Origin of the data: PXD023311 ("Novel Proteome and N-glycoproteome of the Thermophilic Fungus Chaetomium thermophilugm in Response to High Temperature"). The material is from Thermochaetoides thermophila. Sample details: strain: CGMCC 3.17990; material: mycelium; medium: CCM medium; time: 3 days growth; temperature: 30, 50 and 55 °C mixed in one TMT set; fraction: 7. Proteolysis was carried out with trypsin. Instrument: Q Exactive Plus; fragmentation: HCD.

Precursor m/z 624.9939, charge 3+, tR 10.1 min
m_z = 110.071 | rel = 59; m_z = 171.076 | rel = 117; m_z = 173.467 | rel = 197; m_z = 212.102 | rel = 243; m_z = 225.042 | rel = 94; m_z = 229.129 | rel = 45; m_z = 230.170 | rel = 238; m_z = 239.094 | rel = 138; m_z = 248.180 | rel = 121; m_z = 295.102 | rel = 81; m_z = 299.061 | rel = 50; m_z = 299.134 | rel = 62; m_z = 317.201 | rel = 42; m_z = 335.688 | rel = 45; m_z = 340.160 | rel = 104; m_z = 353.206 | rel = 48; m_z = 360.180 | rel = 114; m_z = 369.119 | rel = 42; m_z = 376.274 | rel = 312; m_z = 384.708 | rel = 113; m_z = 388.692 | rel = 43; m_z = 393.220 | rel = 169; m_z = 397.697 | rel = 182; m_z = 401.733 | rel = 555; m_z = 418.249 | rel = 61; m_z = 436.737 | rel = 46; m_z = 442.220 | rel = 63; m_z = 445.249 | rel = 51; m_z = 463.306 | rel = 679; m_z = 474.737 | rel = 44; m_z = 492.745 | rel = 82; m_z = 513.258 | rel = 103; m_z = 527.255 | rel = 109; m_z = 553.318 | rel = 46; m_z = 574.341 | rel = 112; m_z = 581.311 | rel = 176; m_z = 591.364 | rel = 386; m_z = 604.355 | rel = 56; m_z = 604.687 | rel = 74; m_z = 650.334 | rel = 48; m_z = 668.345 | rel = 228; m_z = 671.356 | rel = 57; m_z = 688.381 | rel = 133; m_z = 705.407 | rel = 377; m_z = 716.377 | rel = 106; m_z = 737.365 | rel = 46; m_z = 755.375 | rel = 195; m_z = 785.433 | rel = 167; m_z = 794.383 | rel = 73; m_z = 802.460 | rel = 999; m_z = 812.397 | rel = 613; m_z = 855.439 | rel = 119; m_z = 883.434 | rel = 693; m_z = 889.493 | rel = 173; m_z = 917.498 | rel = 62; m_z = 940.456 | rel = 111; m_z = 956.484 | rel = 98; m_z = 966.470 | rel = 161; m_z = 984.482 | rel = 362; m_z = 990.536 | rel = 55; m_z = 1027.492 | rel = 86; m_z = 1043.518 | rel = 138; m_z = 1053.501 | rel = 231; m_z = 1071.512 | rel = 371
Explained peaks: y1 at 376.274 | y2 at 463.306 | y3 at 591.364 | y4 at 705.407 | y4²⁺ at 353.206 | y5 at 802.460 | y5²⁺ at 401.733 | y6 at 889.493 | y6²⁺ at 445.249 | y7 at 990.536 | b1 at 317.201 | b2 at 418.249 | b3 at 581.311 | b4 at 668.345 | b5 at 755.375 | b6 at 812.397 | b7 at 883.434 | b8 at 984.482 | b9 at 1071.512 | y3-NH3 at 574.341 | y4-NH3 at 688.381 | y5-NH3 at 785.433 | y5-NH3²⁺ at 393.220 | y6-NH3²⁺ at 436.737 | b4-H2O at 650.334 | b5-H2O at 737.365 | b6-H2O at 794.383 | b8-H2O at 966.470 | b9-H2O at 1053.501 | a3 at 553.318 | a7 at 855.439 | a8 at 956.484 | a9 at 1043.518 | PN internal at 212.102 | SPN internal at 299.134 | PNQ internal at 340.160 | intact tag at 230.170
Suggested sequence: [TMT6plex]-STYSSGATSPNQSK[TMT6plex]
Probability correct: 99%
Modified residues: a TMT 6/10/11-plex tag on the N-terminus and a TMT 6/10/11-plex tag on K14 | Chemical formula: C73[13C]8H131N19[15N]2O29 | Calculated mass: 1871.9631 Da | Explained intensity: 78% | Species: Chaetomium thermophilum | Precursor neutral mass: 1871.960 Da | Order taken from the database: none